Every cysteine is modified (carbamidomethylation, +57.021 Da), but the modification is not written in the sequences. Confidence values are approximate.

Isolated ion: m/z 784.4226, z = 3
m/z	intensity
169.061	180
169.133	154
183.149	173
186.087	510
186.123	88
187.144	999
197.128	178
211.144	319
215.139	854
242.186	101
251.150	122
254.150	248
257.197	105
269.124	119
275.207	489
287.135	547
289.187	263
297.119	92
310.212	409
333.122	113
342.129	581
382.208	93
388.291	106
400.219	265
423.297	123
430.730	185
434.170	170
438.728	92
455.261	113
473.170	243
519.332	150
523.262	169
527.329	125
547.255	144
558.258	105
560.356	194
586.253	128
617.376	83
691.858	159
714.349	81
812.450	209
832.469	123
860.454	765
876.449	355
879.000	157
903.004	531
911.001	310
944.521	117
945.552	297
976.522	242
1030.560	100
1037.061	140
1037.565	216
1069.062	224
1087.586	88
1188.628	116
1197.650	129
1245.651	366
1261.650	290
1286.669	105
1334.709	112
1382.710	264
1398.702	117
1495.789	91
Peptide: LTGQM(ox)PLVLHGGTGIPEDMIKK
Confidence: very strong, 99%
Molecular formula: C103H175N27O31S2
Explained intensity: 75%
Protein: Fructose-1,6-bisphosphate aldolase, class II (fba, C7G5D8)
Location: 198-219
Residues the ladder does not order: L1-T2, G3-Q4, P6-V8, G12-T13, G14-I15, E17-D18
Peak labels: {"internal-PL-CO": 183.15, "internal-GQ": 186.09, "a(2)": 187.14, "b(2)-H2O": 197.13, "internal-PL": 211.14, "b(2)": 215.14, "internal-IK": 242.19, "internal-LH": 251.15, "b(3)-H2O": 254.15, "y(2)-H2O": 257.20, "internal-TGQ-H2O": 269.12, "y(2)": 275.21, "internal-TGQ": 287.14, "internal-PLV": 310.21, "internal-GQM(ox)": 333.12, "internal-PED": 342.13, "y(6)++": 382.21, "y(3)": 388.29, "b(4)": 400.22, "internal-PLVL": 423.30, "y(7)++": 430.73, "internal-TGQM(ox)": 434.17, "internal-PEDM": 473.17, "y(4)": 519.33, "b(5)": 547.26, "internal-PLVLH": 560.36, "internal-PEDMI": 586.25, "internal-PLVLHG": 617.38, "y(13)++": 691.86, "internal-PEDMIK": 714.35, "y(7)": 860.45, "y(17)++": 903.00, "y(18)-CH4SO++": 944.52, "y(18)++": 976.52, "y(9)": 1030.56, "y(20)-CH4SO++": 1037.06, "y(20)-CH4SO++ isotope": 1037.57, "y(20)++": 1069.06, "y(11)": 1188.63, "y(12)": 1245.65, "y(13)": 1382.71, "y(14)": 1495.79}

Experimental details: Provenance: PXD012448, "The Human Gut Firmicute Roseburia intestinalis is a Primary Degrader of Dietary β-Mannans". The sample under study is from Roseburia intestinalis L1-82. The sample: strain: L1-82; genome: PRJNA30005; medium: YCFA with 0.5% acetylated galactoglucomannan; time: mid-exponential phase. For digestion, trypsin was used. Fragment spectra were generated by HCD and measured on Q Exactive.